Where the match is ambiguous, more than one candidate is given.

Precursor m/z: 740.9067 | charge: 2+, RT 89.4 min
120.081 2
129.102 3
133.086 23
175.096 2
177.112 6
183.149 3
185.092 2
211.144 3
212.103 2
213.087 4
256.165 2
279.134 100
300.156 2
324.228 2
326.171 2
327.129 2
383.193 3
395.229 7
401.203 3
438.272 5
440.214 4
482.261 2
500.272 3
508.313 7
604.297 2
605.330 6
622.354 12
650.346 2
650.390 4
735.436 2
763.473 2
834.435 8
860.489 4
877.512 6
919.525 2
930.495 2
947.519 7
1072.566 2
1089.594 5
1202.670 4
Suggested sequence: AALPSPILNPDIPY
Match probability: 0.90
Mods: none; Chemical formula: C70H109N15O20; Calculated mass: 1479.7973 Da; Intensity explained: 71%; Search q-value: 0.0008; Protein's organism: Homo sapiens
Annotated peaks: [(183.149, "LP-CO internal"), (185.092, "PS internal"), (211.144, "LP internal"), (212.103, "NP internal"), (213.087, "PD internal"), (256.165, "b3+"), (279.134, "y2+"), (324.228, "PIL internal"), (326.171, "PDI internal"), (327.129, "NPD internal"), (395.229, "LPSP internal"), (438.272, "PILN internal"), (440.214, "LNPD internal"), (508.313, "PSPIL internal"), (604.297, "y5+"), (622.354, "PSPILN internal"), (650.346, "PILNPD internal"), (650.390, "b7+"), (763.473, "b8+"), (860.489, "b9-NH3+"), (877.512, "b9+"), (1072.566, "b11-NH3+"), (1089.594, "b11+"), (1202.670, "b12+")]

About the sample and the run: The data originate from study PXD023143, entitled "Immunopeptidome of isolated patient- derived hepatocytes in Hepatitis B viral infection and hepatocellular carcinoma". Organism of origin: Homo sapiens. Recorded for this sample: extract: HLA-I bound peptides (immunoprecipitation). Proteolytic digestion was not part of the sample preparation. Data were collected with HCD fragmentation on Orbitrap Fusion Lumos.